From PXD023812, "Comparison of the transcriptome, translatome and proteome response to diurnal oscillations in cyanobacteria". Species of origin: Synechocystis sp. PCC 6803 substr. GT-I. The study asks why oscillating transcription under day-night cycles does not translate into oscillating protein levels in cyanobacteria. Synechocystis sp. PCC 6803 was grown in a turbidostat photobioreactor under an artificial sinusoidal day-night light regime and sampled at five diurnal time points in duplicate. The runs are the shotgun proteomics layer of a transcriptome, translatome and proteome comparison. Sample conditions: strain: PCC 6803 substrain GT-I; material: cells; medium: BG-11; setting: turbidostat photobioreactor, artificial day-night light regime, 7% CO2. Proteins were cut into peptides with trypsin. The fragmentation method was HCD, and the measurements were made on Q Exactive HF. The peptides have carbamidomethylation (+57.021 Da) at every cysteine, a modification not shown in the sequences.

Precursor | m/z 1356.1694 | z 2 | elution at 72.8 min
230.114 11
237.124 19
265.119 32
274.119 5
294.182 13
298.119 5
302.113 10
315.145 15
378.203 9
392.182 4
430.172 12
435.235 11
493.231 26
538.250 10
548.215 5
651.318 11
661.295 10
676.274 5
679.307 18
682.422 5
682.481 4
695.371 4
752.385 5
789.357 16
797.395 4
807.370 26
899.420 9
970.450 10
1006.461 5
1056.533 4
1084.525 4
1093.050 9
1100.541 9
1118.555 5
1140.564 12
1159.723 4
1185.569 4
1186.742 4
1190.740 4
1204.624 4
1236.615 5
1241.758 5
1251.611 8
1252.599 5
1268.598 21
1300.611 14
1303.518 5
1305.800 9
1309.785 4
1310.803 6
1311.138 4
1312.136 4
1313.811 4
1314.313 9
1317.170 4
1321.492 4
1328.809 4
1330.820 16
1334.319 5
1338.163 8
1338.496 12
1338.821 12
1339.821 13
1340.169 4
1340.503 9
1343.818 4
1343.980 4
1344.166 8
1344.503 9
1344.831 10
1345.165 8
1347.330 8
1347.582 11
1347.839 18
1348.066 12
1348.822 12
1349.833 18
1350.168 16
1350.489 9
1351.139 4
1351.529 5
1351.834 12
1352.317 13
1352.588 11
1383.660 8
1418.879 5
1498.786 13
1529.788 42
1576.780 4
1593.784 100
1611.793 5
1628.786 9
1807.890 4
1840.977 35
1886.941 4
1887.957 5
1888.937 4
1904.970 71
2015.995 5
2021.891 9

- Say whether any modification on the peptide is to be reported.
  Yes, as follows: oxidation on M17.

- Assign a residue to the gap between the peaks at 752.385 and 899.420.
  The gap comes to 147.035. The residue that fits is methionine (M) with oxidation, residue mass 147.035.

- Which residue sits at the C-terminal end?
  K, lysine.

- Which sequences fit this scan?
  TYLDWQPTIPLDQGLAM(ox)TIEDFK
Certainty: very high, 99%

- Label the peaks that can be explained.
  a2 237.124; b2 265.119; internal DW-CO 274.119; y2 294.182; internal DW 302.113; internal WQ 315.145; b3 378.203; y3-NH3 392.182; internal DWQ 430.172; b4 493.231; y4 538.250; a5 651.318; b5-H2O 661.295; b5 679.307; y6 752.385; b6-H2O 789.357; y14 2+ 797.395; b6 807.370; y7 899.420; y8 970.450; b9-H2O 1100.541; b9 1118.555; y10 1140.564; y11-CH4SO 1204.624; y12 1383.660; y14-CH4SO 1529.788; y14 1593.784; b14 1628.786; y17-CH4SO 1840.977; y17-H2O 1886.941; y17-NH3 1887.957; y17 1904.970; y18-NH3 2015.995